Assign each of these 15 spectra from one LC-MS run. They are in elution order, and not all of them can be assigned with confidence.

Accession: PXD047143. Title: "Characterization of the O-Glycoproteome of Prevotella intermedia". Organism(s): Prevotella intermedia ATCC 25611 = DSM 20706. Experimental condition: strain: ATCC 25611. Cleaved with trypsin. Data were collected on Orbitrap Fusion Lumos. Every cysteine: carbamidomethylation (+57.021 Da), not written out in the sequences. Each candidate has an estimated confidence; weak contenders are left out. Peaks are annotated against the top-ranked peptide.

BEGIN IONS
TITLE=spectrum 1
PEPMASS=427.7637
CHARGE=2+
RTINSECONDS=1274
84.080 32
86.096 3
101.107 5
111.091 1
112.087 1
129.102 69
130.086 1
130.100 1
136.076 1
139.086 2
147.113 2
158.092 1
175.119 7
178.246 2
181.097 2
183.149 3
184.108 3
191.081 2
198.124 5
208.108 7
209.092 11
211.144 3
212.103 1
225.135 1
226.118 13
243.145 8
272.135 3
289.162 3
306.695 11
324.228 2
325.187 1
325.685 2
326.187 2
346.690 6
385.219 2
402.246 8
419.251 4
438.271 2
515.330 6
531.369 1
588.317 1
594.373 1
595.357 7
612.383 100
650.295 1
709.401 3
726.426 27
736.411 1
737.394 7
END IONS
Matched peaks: y1 175.12, y2 289.16, y3 402.25, y4 515.33, y5 612.38, y5^2 306.70, y6 726.43, b2 243.15, y1-17 158.09, y2-17 272.14, y3-17 385.22, y5-17 595.36, y6-17 709.40, b2-18 225.14, b2-17 226.12, a1 101.11, precursor-17^2 419.25, internal PL-28 183.15, internal NP-28 184.11, internal PL 211.14, internal NP 212.10, internal PLL 324.23, internal NPL 325.19, internal NPLL 438.27, imm(K-17) 84.08, imm(L/I) 86.10, imm(R-17) 112.09
Assignment: KNPLLNR
Confidence in the match: 0.99
Other candidates: none
Monoisotopic mass: 853.5134 Da
Error: -0.6 ppm
Intensity explained: 67%
Bond coverage: 6 of 6
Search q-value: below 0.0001

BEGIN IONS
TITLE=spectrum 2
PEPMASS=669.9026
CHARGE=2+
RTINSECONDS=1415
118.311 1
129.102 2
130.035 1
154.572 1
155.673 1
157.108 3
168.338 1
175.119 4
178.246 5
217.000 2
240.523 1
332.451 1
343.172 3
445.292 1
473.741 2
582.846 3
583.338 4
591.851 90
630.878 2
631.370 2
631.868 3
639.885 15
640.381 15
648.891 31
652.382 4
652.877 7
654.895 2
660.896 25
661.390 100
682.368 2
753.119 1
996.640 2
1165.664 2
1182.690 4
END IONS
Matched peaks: y1 175.12, y9 996.64, y11 1182.69, y11^2 591.85, b3 343.17, b11^2 582.85, y1-18 157.11, y11-17 1165.66, y11-17^2 583.34, b6-17 682.37, precursor-18^2 660.90, precursor-17^2 661.39
Assignment: RGEISRPVVLGR
Confidence in the match: 0.85
Other candidates: none
Monoisotopic mass: 1337.7892 Da
Error: +1.1 ppm
Intensity explained: 70%
Bond coverage: 3 of 11
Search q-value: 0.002
From protein: Urocanate hydratase (hutU, A0A2A6EE48)

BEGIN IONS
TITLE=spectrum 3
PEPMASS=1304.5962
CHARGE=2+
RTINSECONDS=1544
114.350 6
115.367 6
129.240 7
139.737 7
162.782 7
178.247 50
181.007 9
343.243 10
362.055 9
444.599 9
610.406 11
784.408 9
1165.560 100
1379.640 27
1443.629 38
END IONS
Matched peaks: y12 1443.63, b10 1165.56
Assignment: FSPDGKYIAWQSMKQDGYESDR
Confidence in the match: 0.60
Other candidates: none

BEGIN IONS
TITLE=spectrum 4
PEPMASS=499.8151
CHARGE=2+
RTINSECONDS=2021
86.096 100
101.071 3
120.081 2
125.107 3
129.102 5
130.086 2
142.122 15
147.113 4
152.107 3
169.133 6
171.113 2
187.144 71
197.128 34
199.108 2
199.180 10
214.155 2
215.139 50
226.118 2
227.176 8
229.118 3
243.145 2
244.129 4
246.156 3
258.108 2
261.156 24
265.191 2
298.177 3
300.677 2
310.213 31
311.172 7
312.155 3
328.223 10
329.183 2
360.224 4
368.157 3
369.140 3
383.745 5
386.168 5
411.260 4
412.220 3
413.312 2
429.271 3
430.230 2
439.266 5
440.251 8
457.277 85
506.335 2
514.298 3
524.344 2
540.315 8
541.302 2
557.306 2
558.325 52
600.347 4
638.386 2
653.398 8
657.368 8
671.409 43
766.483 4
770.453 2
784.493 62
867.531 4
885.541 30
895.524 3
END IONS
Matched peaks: y1 147.11, y2 261.16, y3 360.22, y4 457.28, y5 558.33, y6 671.41, y7 784.49, y8 885.54, b2 215.14, b3 328.22, y1-18 129.10, y1-17 130.09, y2-18 243.15, y2-17 244.13, y4-18 439.27, y4-17 440.25, y5-18 540.32, y5-17 541.30, y6-18 653.40, y7-18 766.48, y7-18^2 383.75, y8-18 867.53, b2-18 197.13, b3-18 310.21, b5-18 524.34, a2 187.14, internal TP-28 171.11, internal TP 199.11, internal LL-28 199.18, internal LL 227.18, internal TPV 298.18, internal PVN 311.17, internal LTPV 411.26, internal TPVN 412.22, internal TLLT 429.27, imm(L/I) 86.10
Assignment: ITLLTPVNK
Confidence in the match: 0.50
Other candidates: LTLLTPVNK (0.50)

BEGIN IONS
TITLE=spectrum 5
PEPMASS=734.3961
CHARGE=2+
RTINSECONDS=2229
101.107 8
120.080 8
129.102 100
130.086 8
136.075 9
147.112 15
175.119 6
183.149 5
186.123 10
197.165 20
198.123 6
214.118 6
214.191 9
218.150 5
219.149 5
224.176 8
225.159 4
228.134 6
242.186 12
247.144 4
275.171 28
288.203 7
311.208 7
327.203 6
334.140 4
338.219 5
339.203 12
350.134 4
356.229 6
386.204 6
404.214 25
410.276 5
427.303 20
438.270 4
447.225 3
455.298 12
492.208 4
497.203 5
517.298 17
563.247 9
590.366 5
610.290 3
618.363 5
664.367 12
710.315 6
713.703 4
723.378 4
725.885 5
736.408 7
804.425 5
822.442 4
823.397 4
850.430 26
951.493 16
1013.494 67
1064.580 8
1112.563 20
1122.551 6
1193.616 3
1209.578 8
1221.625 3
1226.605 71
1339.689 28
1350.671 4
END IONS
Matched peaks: y1 147.11, y2 218.15, y3 275.17, y4 404.21, y5 517.30, y6 664.37, y8 850.43, y9 1013.49, y10 1112.56, y11 1226.61, y12 1339.69, b2 242.19, b3 356.23, b4 455.30, b5 618.36, b7 804.43, b8 951.49, b9 1064.58, b10 1193.62, y1-18 129.10, y1-17 130.09, y4-18 386.20, y11-17 1209.58, b2-18 224.18, b2-17 225.16, b3-18 338.22, b3-17 339.20, b4-17 438.27, a1 101.11, a2 214.19, a4 427.30, a5 590.37, precursor-17^2 725.89, internal NV-28 186.12, internal NV 214.12, internal IN 228.13, internal INV 327.20, internal DAF 334.14, internal YDA 350.13, internal DAFI 447.23, internal NVYD 492.21, internal YDAF 497.20, imm(F) 120.08, imm(Y) 136.08
Assignment: KINVYDAFIEGAK
Confidence in the match: 0.99
Other candidates: none
Monoisotopic mass: 1466.7769 Da
Error: +0.5 ppm
Intensity explained: 84%
Bond coverage: 11 of 12
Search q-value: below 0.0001

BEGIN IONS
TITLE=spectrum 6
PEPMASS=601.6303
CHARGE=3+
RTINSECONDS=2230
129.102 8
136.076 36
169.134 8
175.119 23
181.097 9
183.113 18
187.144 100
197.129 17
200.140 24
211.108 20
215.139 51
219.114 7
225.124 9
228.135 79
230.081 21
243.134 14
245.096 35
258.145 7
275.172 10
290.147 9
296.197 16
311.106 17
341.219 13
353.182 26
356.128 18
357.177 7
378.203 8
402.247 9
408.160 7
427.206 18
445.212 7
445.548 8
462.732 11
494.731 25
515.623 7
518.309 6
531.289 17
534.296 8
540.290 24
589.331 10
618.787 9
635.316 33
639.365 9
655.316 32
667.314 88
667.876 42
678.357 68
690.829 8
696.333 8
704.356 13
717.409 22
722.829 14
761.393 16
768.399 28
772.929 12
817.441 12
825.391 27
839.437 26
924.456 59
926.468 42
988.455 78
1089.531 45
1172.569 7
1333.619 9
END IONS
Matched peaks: y1 175.12, y2 290.15, y3 427.21, y4 540.29, y5 655.32, y6 768.40, y7 839.44, y8 926.47, y9 1089.53, y10^2 618.79, y11 1333.62, y11^2 667.31, b2 228.14, b3 341.22, y10-64 1172.57, y11-64^2 635.32, y12-18^2 722.83, b2-17 211.11, b6-18 696.33, a2 200.14, internal NIE 357.18, internal PM[Oxidation]Y 408.16, imm(Y) 136.08
Assignment: LNIEPM[Oxidation]YSALDIHDR
Confidence in the match: 0.99
Other candidates: none
Monoisotopic mass: 1801.8669 Da
Error: +1.2 ppm
Intensity explained: 41%
Bond coverage: 13 of 14
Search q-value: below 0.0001
Likely also present: TIYM[Oxidation]FELNR, charge 2, m/z 601.80; its peaks: b2 215.14, b3 378.20, y3 402.25, y4 531.29, y5 678.36, y6 825.39, y7 988.46

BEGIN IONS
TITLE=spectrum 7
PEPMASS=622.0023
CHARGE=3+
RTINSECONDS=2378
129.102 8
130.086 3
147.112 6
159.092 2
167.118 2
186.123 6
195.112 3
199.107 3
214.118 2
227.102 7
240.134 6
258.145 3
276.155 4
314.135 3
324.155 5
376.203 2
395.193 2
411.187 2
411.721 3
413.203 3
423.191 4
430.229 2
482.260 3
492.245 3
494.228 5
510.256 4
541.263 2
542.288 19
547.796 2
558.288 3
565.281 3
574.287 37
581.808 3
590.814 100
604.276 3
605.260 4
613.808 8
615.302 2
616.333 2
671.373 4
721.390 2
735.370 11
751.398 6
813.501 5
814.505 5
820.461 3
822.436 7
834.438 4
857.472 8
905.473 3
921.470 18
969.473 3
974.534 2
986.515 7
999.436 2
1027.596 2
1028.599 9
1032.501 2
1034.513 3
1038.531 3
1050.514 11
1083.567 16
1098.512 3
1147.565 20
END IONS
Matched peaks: y1 147.11, y6 721.39, y7 820.46, y9 1038.53, b2 258.15, y1-18 129.10, y1-17 130.09, y9-64 974.53, b2-18 240.13
Assignment: EKIVEGAVSMVDM[Oxidation]ALKK
Confidence in the match: 0.90
Other candidates: none
Monoisotopic mass: 1862.9846 Da
Error: +0.3 ppm
Intensity explained: 8%
Bond coverage: 5 of 16
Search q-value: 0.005

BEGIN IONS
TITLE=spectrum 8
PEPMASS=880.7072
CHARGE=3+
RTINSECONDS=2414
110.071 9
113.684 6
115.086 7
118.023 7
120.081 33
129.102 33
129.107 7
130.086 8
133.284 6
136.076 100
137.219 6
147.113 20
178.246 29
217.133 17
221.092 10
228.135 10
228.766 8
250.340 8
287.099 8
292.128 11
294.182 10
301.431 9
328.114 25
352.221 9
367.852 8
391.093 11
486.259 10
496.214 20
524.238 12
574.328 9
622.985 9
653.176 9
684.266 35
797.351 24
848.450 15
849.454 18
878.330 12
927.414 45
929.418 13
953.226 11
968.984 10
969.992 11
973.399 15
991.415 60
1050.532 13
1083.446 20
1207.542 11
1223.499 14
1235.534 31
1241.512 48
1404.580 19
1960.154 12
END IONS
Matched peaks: y1 147.11, y2 294.18, y4 524.24, y5 684.27, y6 797.35, y9 1083.45, y11 1241.51, y12 1404.58, b8 991.42, b8^2 496.21, b10 1235.53, y1-18 129.10, y1-17 130.09, y11-18 1223.50, b8-64 927.41, b8-18 973.40, a10 1207.54, internal YG 221.09, internal GND 287.10, internal CDD 391.09, imm(F) 120.08, imm(Y) 136.08
Assignment: IDRNETM[Oxidation]DPFYGTGNDICDDFK picked at isotope +1
Confidence in the match: 0.90
Other candidates: none
Monoisotopic mass: 2638.0952 Da
Intensity explained: 64%
Bond coverage: 9 of 21

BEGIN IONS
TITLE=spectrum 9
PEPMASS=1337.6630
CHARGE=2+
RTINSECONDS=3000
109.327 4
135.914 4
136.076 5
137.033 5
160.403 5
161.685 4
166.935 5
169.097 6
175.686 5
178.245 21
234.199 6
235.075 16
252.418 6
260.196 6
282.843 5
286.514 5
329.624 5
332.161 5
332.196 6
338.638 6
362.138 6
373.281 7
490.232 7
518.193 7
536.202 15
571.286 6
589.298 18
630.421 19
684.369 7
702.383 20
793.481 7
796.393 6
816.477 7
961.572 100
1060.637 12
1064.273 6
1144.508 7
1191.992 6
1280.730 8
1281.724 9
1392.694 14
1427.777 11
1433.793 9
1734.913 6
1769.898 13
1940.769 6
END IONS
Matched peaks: y2 260.20, y3 373.28, y6 630.42, y7 793.48, y9 961.57, y10 1060.64, y12 1280.73, y13 1427.78, y17 1769.90, b2 235.08, b5 536.20, b5-18 518.19, internal PA 169.10, internal PAY 332.16, internal PAYTG 490.23, internal PAYTGV 589.30, imm(Y) 136.08, y12 13C 1281.72
Assignment: M[Oxidation]SSVDVNGVGNGNFGYVPAYTGVLLK
Confidence in the match: 0.90
Other candidates: none
Monoisotopic mass: 2673.3109 Da
Error: +0.2 ppm
Intensity explained: 58%
Bond coverage: 11 of 25
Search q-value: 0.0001

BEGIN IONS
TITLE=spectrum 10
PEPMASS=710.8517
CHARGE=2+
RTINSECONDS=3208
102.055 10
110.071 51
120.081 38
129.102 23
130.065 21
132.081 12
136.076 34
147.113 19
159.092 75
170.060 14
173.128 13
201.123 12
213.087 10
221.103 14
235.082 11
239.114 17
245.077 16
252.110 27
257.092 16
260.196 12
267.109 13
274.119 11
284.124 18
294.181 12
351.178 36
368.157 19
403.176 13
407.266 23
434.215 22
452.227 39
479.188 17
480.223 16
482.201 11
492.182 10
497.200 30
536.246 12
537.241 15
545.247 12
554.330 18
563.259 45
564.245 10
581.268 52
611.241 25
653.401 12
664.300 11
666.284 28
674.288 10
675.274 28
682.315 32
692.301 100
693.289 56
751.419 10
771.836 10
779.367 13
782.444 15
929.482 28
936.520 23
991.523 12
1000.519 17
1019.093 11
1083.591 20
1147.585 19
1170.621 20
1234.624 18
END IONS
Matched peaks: y1 147.11, y2 260.20, y3 407.27, y4 554.33, y5 653.40, y6 782.44, y7 929.48, y8 1000.52, y9 1147.59, y10 1234.62, b2 274.12, y1-18 129.10, y8-64 936.52, y9-64 1083.59, y10-64 1170.62, b3-18 403.18, imm(E) 102.06, imm(F) 120.08, imm(W) 159.09
Assignment: WSFAM[Oxidation]EVFFLK
Confidence in the match: 0.99
Other candidates: none
Monoisotopic mass: 1419.6897 Da
Error: -0.6 ppm
Intensity explained: 29%
Bond coverage: 10 of 10
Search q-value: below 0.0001

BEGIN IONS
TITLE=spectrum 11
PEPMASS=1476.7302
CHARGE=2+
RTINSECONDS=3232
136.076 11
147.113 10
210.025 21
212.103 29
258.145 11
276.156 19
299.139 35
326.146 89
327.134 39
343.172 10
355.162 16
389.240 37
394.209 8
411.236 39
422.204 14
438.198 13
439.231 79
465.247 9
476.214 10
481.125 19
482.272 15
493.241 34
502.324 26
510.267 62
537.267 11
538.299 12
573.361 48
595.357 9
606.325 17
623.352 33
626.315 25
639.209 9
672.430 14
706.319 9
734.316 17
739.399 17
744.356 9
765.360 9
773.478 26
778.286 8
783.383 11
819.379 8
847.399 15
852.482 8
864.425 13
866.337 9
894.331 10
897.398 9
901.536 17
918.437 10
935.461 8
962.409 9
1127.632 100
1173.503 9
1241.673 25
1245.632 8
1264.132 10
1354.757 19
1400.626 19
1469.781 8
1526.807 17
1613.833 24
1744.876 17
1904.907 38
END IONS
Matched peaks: y1 147.11, y2 276.16, y3 389.24, y4 502.32, y5 573.36, y6 672.43, y7 773.48, y8 901.54, y10 1127.63, y11 1241.67, y12 1354.76, y13 1469.78, y14 1526.81, y15 1613.83, y16 1744.88, y17 1904.91, y23^2 1264.13, b2 327.13, b7 864.43, b8 935.46, y2-18 258.15, b6-17 734.32, b7-17 847.40, b8-17 918.44, a2 299.14, internal PN 212.10, internal PNN 326.15, internal PEQ 355.16, internal PNNI 439.23, internal PNNIA 510.27, internal PNNIAI 623.35, internal PEQTVA 626.32, imm(Y) 136.08
Assignment: YYVPNNIAICMSGDLNPEQTVAIIEK
Confidence in the match: 0.99
Other candidates: none
Monoisotopic mass: 2951.4409 Da
Error: +1.7 ppm
Intensity explained: 70%
Bond coverage: 20 of 25
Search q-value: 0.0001

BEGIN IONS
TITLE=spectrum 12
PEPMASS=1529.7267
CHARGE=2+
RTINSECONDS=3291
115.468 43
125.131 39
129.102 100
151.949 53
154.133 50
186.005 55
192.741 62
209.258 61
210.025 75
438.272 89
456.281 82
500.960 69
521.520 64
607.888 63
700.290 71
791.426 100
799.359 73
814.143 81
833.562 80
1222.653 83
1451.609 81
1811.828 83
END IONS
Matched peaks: y6 700.29, y7 799.36, y16 1811.83, b4 456.28, b7 791.43, b4-18 438.27
Assignment: VDKLTYALDEVGYSIAQTYEVNHTEEA
Confidence in the match: 0.60
Other candidates: none

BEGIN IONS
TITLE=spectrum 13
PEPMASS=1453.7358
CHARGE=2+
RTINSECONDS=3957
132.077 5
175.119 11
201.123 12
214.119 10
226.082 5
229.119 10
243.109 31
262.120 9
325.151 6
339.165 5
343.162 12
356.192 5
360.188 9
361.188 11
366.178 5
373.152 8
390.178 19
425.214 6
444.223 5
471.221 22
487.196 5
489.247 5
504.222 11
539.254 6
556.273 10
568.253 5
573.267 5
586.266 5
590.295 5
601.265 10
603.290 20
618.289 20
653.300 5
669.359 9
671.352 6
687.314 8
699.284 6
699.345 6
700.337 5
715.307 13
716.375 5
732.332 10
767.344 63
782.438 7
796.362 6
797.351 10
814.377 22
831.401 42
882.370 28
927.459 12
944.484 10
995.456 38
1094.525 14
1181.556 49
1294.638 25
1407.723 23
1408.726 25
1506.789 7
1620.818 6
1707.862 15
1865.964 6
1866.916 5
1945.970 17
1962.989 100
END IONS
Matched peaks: y1 175.12, y3 425.21, y4 539.25, y5 653.30, y6 767.34, y7 882.37, y8 995.46, y9 1094.53, y10 1181.56, y11 1294.64, y12 1407.72, y13 1506.79, y15 1707.86, y18 1962.99, b2 229.12, b3 343.16, b4 471.22, b5 618.29, b6 732.33, b7 831.40, b8 944.48, y18-17 1945.97, b3-18 325.15, b5-17 601.27, b6-17 715.31, b7-17 814.38, b8-17 927.46, a2 201.12, a5 590.30, internal NV 214.12, internal NQ 243.11, internal FN 262.12, internal INQ 356.19, internal FNV 361.19, internal NQF 390.18, internal QFNV 489.25, internal NQFN 504.22, internal PSASNV 556.27, y12 13C 1408.73
Assignment: DINQFNVLPSASNVLLSVLDNNNSYR
Confidence in the match: 0.99
Other candidates: none
Monoisotopic mass: 2905.4570 Da
Error: +0.0 ppm
Intensity explained: 82%
Bond coverage: 20 of 25
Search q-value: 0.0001

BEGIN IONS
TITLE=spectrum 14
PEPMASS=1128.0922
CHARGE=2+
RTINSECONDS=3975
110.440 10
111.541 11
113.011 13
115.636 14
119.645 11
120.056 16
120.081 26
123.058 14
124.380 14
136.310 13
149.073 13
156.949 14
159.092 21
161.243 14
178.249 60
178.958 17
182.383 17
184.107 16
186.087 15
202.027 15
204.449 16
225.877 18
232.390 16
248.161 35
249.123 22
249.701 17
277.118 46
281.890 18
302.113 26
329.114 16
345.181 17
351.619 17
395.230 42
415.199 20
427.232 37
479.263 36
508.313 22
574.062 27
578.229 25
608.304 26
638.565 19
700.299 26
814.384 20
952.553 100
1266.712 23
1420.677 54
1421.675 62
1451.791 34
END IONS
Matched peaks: y2 248.16, y3 395.23, y4 508.31, y8 952.55, y11 1266.71, y13 1451.79, b2 277.12, a2 249.12, internal IDW 415.20, imm(F) 120.08, imm(W) 159.09
Assignment: EFIDWLGQSNIPFSIIFTK
Confidence in the match: 0.90
Other candidates: none
Monoisotopic mass: 2254.1674 Da
Error: +1.1 ppm
Intensity explained: 33%
Bond coverage: 7 of 18
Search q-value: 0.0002
From protein: Probable GTP-binding protein EngB (engB, A0A2D3LMQ0)

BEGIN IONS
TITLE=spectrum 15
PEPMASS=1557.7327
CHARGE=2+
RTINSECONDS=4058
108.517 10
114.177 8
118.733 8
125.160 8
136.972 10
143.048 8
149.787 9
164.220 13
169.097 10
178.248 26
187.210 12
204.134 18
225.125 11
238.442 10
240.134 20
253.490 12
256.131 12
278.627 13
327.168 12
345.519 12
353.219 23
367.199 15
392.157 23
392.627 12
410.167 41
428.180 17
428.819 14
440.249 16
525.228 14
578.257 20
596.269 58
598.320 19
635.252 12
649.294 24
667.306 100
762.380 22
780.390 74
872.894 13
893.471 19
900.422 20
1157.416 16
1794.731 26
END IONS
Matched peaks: y2 204.13, y3 367.20, y8 900.42, y16 1794.73, b5 428.18, b6 525.23, b7 596.27, b8 667.31, b9 780.39, b10 893.47, b5-18 410.17, b7-18 578.26, b8-18 649.29, b9-18 762.38, internal PA 169.10, internal PAA 240.13, internal SPA 256.13, internal SPAA 327.17, internal PAAI 353.22
Assignment: [Gln->pyro-Glu]-QAGTSPAAILSVLQGYYGGM[Oxidation]YSSNFNAYGK
Confidence in the match: 0.90
Other candidates: none
Monoisotopic mass: 3113.4441 Da
Error: +2.2 ppm
Intensity explained: 65%
Bond coverage: 10 of 29
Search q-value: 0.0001